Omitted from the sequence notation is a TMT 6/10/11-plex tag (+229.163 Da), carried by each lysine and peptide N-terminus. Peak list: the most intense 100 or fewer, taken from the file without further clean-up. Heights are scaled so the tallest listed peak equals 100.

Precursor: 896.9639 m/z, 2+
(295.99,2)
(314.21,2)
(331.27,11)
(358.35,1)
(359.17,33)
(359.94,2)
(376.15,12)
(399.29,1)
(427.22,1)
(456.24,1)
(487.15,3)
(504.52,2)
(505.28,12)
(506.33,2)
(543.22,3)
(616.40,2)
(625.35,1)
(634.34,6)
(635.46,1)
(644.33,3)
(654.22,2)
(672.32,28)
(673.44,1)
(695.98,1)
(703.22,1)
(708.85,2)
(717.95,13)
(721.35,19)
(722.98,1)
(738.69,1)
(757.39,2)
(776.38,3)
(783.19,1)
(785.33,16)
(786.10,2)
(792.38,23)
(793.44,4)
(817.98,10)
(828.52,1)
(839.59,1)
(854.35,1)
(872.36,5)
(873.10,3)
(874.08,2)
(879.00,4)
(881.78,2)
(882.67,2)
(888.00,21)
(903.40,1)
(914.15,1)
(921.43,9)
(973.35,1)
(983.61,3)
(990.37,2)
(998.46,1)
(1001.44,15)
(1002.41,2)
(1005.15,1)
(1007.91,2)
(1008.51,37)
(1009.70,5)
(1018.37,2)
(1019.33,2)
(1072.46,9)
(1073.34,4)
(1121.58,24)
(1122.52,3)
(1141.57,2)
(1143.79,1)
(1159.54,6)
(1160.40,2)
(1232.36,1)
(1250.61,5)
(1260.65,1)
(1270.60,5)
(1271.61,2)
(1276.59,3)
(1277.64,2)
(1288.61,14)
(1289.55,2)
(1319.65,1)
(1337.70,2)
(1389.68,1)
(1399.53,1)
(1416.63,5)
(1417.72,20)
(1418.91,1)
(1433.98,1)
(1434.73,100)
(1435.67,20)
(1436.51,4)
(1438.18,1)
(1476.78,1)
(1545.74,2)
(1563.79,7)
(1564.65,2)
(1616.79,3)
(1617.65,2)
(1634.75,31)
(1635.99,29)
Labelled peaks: 1434.73 (y11), 1008.51 (y7), 359.17 (b1), 672.32 (b4), 1121.58 (y8), 792.38 (y5), 888.00 (p-H2O++), 1435.67 (y11 isotope), 1417.72 (b11 or y11-NH3), 721.35 (y4), 785.33 (b5), 1001.44 (b7), 1288.61 (b10), 717.95 (y11++), 376.15 (y1), 505.28 (y2), 331.27 (a1), 921.43 (y6), 1072.46 (b8), 634.34 (y3), 1159.54 (b9), 1416.63 (y11-H2O), 872.36 (b6), 1250.61 (y9), 1009.70 (y7 isotope), 1270.60 (b10-H2O), 1073.34 (b8 isotope), 793.44 (y5 isotope), 644.33 (a4), 543.22 (b3), 1122.52 (y8 isotope), 990.37 (y7-H2O), 708.85 (y11-H2O++), 1337.70 (y10), 1002.41 (b7 isotope), 616.40 (y3-H2O), 1271.61 (b10-H2O isotope), 506.33 (y2 isotope), 1289.55 (b10 isotope), 1160.40 (b9 isotope), 635.46 (y3 isotope), 673.44 (b4 isotope)
Best match: EPSEISEASEEK
Confidence in the match: confident, 99%
Lower-ranked matches: none in contention
Modifications: only the fixed ones
Calculated monoisotopic mass: 1791.9144 Da
Precursor error: -0.6 ppm
Matched intensity: 75%
Bonds covered: 11 of 11
Organism: Homo sapiens
Measured neutral mass: 1791.913 Da

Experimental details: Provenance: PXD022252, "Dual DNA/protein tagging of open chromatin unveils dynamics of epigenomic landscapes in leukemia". This one is from Homo sapiens. Sample details: material: nuclear lysate; extract: streptavidin enrichment of biotin-tagged chromatin proteins. Protein cleavage by trypsin. The mass spectrometer used was LTQ Orbitrap, with CID as the fragmentation method. Low-resolution MS/MS; allow 0.5 m/z on fragment masses.